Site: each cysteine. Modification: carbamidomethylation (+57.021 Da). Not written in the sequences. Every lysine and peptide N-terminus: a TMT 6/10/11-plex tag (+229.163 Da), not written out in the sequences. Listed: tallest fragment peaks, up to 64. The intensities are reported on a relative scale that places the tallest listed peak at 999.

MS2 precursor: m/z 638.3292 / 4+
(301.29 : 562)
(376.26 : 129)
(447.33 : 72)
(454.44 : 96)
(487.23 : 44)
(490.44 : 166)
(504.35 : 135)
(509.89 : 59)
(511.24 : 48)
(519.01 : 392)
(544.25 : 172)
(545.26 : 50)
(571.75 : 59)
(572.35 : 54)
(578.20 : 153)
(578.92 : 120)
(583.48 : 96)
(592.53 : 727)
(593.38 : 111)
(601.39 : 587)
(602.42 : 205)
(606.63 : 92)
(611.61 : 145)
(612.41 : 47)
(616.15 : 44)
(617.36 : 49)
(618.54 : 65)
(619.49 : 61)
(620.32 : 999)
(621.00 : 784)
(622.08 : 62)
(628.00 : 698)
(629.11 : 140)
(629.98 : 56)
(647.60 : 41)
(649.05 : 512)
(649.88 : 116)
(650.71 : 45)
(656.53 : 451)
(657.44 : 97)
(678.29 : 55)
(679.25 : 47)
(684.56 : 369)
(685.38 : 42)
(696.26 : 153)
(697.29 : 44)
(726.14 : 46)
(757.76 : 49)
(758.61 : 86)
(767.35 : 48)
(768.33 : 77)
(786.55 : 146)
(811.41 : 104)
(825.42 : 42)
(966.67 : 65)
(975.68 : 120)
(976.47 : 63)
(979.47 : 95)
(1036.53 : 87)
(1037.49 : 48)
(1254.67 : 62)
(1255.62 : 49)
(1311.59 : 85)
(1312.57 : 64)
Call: GEAGPP(+15.99)GPAGFAGPP(+15.99)GADGQPGAK (0.60) / GEAGP(+15.99)PGPAGFAGPP(+15.99)GADGQPGAK (0.10)
Peak labels for the leading candidate: y1 (376.26), y2 (447.33), y3 (504.35), y4 (601.39), y4 2+ (301.29), y10 2+ (571.75), y11 2+ (620.32), y12 2+ (649.05), y13 2+ (684.56), b3 (487.23), b4 (544.25), b7 (811.41), b9 (979.47), b9 2+ (490.44), b10 (1036.53), b10 2+ (519.01), b11 2+ (592.53), b12 (1254.67), b12 2+ (628.00), b13 (1311.59), b13 2+ (656.53), b17 2+ (825.42), b20 2+ (975.68), y6 or y15 2+ (786.55), b4 iso1 (545.26), y4 iso1 (602.42), b10 iso1 (1037.49), b12 iso1 (1255.62), b13 iso1 (1312.57)

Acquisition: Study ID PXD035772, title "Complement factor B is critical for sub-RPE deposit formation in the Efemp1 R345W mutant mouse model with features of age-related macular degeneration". Organism of origin: Mus musculus. Enzyme: trypsin. For these measurements the instrument was Orbitrap Fusion Lumos and fragmentation was done by CID. The fragment scans are low resolution (about ±0.5 m/z).